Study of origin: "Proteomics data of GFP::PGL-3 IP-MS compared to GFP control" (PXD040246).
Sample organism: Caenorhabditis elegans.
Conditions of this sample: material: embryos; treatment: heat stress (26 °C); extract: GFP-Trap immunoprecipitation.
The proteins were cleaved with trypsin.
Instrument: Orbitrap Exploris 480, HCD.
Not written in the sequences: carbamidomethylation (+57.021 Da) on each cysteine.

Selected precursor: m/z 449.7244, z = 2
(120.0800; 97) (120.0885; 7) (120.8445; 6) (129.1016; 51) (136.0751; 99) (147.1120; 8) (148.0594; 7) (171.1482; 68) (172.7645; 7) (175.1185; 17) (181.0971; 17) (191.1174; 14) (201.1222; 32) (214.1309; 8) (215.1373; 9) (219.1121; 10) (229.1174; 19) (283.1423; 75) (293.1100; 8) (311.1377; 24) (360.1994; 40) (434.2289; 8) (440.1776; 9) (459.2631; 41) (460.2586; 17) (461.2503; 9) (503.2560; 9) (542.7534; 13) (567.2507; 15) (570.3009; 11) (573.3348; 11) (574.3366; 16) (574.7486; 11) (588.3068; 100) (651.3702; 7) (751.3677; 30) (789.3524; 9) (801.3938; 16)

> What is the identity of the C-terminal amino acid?
Arginine, written R.

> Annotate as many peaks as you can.
175.1185 (y1 +R); 360.1994 (y4 +GAG); 459.2631 (y5 +V); 588.3068 (y6 +E); 751.3677 (y7 +Y); 311.1377 (b2 +FY); 440.1776 (b3 +E); 214.1309 (y2-H2O); 570.3009 (y6-H2O); 283.1423 (a2); 201.1222 (internal EV-CO); 229.1174 (internal EV); 293.1100 (internal YE); 120.0800 (imm. F); 136.0751 (imm. Y)

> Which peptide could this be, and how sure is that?
FYEVGAGR
Posterior probability: 0.99

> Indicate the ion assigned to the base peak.
m/z 588.3068 is due to y6, that is, the last 6 residues (EVGAGR), charge 1+.

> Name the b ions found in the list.
b2 and b3.

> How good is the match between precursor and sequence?
Theoretical m/z = 449.7245, thus error = -0.2 ppm.

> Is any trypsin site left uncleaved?
No.